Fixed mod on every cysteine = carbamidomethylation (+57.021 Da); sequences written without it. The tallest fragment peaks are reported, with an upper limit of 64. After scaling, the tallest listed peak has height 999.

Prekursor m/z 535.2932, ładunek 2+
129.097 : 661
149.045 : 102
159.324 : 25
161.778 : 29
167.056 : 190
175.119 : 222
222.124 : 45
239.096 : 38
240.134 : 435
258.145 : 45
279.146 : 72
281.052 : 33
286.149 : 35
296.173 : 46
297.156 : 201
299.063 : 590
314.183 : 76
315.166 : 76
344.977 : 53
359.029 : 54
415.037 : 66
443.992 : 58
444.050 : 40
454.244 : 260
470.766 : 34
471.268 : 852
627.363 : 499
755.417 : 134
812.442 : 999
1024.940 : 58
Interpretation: EKGQGVPAQR
Certainty: confident
Lower-ranked matches: nothing close
Modified residues: none; Molecular formula: C44H76N16O15; Theoretical neutral mass: 1068.5676 Da; Error: +4.0 ppm; Matched intensity: 64%; Bond coverage: 6 of 9; Protein match: Chaperone protein DnaJ (dnaJ, A0A0B7GUY6); Measured neutral mass: 1068.572 Da
Explained peaks:
mz,ion
175.119,y1+
471.268,y4+
627.363,y6+
314.183,y6++
755.417,y7+
812.442,y8+
470.766,y9++
258.145,b2+
315.166,b3+
286.149,y2-NH3+
454.244,y4-NH3+
240.134,b2-H2O+
297.156,b3-H2O+

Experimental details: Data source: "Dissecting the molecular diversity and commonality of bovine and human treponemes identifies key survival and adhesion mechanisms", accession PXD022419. Recorded for this sample: material: cell pellet. The digesting enzyme was trypsin. What were the spectra measured on? Q Exactive.